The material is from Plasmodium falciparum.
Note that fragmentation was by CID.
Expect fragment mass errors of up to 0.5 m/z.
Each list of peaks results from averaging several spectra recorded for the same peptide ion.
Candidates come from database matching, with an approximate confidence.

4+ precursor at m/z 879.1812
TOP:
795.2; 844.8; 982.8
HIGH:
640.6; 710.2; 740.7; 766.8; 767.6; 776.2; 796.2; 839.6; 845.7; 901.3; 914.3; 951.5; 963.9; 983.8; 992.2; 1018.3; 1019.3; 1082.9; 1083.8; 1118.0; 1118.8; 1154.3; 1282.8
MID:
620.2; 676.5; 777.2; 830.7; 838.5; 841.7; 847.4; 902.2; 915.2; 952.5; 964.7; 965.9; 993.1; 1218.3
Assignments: {"901.3": "y16^2", "982.8": "y17^2", "1018.3": "y18^2", "1082.9": "y19^2", "1118.0": "y20^2", "1218.3": "y22^2", "620.2": "b6", "838.5": "b8", "951.5": "b9", "914.3": "b17^2", "963.9": "b18^2", "992.2": "b19^2", "952.5": "b9 isotope"}
Candidate peptides:
  FQSSAVM[Oxidation]ALQEAAEAYLVGLFEDTNLC[Carbamidomethyl]AIHAK | 90%
Mods: oxidation on M7 and carbamidomethylation on C27 | Formula: C155H241N39O50S2 | Calculated monoisotopic mass: 3512.6956 Da | Cleavages seen: 12 of 31 | Stretches of unproven order: F1-V6, M7-A8, E11-A12, L20-K32